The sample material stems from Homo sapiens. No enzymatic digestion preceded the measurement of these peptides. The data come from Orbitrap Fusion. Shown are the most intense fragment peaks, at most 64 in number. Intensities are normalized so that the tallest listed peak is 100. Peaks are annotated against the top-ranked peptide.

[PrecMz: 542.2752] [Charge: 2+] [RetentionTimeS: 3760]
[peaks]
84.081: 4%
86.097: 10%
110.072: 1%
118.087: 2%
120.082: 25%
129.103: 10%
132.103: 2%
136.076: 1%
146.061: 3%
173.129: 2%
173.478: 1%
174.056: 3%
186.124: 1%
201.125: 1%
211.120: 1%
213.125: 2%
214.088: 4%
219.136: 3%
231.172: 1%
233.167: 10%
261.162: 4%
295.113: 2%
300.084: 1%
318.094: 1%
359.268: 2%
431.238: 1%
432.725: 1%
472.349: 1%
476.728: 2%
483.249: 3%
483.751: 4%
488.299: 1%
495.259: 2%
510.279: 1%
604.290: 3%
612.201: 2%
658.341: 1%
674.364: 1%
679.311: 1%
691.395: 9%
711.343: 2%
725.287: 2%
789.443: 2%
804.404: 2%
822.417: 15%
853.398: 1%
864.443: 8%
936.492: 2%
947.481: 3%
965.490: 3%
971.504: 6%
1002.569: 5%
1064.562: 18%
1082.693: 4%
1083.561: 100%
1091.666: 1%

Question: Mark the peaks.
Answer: 132.103 y1; 231.172 y2; 359.268 y3; 472.349 y4; 789.443 y7; 295.113 b2; 612.201 b5; 725.287 b6; 476.728 b8 2+; 510.279 precursor-CH4SO 2+; 84.081 imm K-NH3; 86.097 imm L/I; 120.082 imm F

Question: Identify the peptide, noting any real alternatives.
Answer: FM(ox)DSDIKVL (prob. 0.99)

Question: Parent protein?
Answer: Kinetochore-associated protein NSL1 homolog (NSL1, Q96IY1), residues 103 to 111.

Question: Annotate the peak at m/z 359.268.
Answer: The peak at m/z 359.268 is y3: the last 3 residues (KVL), charge 1+.